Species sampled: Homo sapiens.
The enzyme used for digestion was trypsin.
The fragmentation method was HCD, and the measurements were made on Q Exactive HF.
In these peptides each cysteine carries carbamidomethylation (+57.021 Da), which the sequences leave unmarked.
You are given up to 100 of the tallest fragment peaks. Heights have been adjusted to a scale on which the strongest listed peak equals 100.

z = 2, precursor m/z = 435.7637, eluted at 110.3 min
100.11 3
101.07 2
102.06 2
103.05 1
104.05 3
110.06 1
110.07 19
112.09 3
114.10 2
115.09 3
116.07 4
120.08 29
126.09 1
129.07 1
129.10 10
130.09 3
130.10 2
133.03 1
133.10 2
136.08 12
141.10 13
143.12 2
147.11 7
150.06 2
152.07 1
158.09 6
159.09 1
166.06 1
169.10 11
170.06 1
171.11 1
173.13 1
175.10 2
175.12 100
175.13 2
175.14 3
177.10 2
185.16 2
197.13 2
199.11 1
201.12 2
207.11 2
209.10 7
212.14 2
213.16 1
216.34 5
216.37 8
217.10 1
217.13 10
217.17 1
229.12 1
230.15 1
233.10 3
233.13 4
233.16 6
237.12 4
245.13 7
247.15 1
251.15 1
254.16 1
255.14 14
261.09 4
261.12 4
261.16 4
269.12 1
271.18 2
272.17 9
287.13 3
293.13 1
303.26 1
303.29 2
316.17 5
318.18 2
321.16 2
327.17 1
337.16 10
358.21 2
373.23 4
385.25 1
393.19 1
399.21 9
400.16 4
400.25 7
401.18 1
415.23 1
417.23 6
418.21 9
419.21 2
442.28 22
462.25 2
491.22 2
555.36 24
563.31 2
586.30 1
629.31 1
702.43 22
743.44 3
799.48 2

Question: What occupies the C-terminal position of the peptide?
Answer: Arginine (R)

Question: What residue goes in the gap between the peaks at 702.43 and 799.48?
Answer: Here the gap is 97.05, a match for proline (P) with its residue mass of 97.05.

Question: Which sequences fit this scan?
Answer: APFLGIPR (prob. 99%)

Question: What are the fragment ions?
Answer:
175.12  y(1)
120.08  immonium F
555.36  y(5)
442.28  y(4)
702.43  y(6)
255.14  y(2)-NH3
141.10  a(2)
169.10  b(2)
217.13  int. PF-CO
272.17  y(2)
245.13  int. PF
400.25  y(7)^2
233.16  int. FL-CO
158.09  y(1)-NH3
316.17  b(3)
261.16  int. FL
112.09  immonium R-NH3
358.21  int. PFL
143.12  int. LG-CO
799.48  y(7)
318.18  int. FLG
385.25  y(3)
171.11  int. LG
254.16  y(2)-H2O
415.23  int. PFLG

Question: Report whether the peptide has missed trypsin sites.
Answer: Zero.

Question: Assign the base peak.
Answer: Identity of m/z 175.12: y(1) - the last residue (R), charge 1+.

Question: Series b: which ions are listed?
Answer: b2 and b3.